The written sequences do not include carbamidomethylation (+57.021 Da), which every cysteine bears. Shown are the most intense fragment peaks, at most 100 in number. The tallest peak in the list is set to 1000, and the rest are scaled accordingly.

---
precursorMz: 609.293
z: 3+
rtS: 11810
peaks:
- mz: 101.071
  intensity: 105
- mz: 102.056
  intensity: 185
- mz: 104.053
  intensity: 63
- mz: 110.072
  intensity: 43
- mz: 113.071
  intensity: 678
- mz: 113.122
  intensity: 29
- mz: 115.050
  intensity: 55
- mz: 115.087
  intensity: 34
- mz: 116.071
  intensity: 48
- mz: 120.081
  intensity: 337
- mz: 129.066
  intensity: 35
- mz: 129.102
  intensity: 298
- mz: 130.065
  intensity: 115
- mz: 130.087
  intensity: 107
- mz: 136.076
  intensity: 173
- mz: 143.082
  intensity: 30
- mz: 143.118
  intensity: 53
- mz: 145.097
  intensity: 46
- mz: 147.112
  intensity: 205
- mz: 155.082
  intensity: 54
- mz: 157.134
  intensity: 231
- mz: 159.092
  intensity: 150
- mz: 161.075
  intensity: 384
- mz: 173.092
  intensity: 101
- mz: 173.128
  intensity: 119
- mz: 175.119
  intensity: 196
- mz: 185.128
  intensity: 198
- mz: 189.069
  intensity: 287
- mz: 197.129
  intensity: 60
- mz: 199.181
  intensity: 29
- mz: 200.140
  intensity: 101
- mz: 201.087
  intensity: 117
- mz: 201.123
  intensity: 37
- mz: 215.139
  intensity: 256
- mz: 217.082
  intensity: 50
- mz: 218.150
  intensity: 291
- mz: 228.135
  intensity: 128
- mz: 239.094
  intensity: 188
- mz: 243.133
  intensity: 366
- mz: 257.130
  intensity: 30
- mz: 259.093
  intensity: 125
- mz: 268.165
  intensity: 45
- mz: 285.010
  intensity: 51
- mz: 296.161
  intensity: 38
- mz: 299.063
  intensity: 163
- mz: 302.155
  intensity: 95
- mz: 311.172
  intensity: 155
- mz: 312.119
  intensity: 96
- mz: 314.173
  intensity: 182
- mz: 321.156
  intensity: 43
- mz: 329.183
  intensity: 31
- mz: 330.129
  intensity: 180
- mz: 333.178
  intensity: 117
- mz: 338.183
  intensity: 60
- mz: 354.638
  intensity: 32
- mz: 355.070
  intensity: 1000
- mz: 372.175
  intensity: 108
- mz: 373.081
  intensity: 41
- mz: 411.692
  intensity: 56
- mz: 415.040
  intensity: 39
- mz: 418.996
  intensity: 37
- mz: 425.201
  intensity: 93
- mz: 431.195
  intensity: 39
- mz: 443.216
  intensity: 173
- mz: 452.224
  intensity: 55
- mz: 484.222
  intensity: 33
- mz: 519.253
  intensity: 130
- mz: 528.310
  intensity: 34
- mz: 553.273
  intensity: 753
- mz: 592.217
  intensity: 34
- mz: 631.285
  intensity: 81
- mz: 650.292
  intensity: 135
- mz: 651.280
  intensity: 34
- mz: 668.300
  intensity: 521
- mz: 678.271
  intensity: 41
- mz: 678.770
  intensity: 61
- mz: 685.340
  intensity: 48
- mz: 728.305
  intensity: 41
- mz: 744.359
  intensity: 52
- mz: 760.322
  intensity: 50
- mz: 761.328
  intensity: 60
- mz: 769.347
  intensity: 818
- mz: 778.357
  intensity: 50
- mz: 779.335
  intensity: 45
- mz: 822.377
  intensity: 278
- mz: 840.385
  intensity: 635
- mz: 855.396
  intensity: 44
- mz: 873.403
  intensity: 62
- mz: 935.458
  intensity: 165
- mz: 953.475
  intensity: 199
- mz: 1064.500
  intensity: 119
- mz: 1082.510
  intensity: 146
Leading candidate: GMLEEALEIATDTNYR (confident, 99%)
Mods: none | Theoretical neutral mass: 1824.8564 Da | Intensity explained: 47% | Bond coverage: 13 of 15 | Source protein: Coatomer subunit beta' (SHCRBa_161_F21_R_50, A0A059Q1F3) | Location: 630-645 | Precursor neutral mass: 1824.857 Da
Fragment matches:
- imm E, 102.06
- imm M, 104.05
- imm Y, 136.08
- a2, 161.08
- y1, 175.12
- b2, 189.07
- int. EAL-H2O, 296.16
- b3, 302.16
- int. EEA-H2O, 312.12
- int. EAL, 314.17
- y2-NH3, 321.16
- int. EEA, 330.13
- y2, 338.18
- int. LEE, 372.18
- y7-H2O²⁺, 411.69
- b4, 431.20
- int. LEEA, 443.22
- y3, 452.22
- y4, 553.27
- b6, 631.29
- y5-H2O, 650.29
- y5-NH3, 651.28
- y5, 668.30
- b7, 744.36
- y6, 769.35
- y7-H2O, 822.38
- y7, 840.39
- b8-H2O, 855.40
- b8, 873.40
- y8-H2O, 935.46
- y8, 953.48
- y9-H2O, 1064.50
- y9, 1082.51

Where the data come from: The digestion used trypsin. Instrument of acquisition: Q Exactive.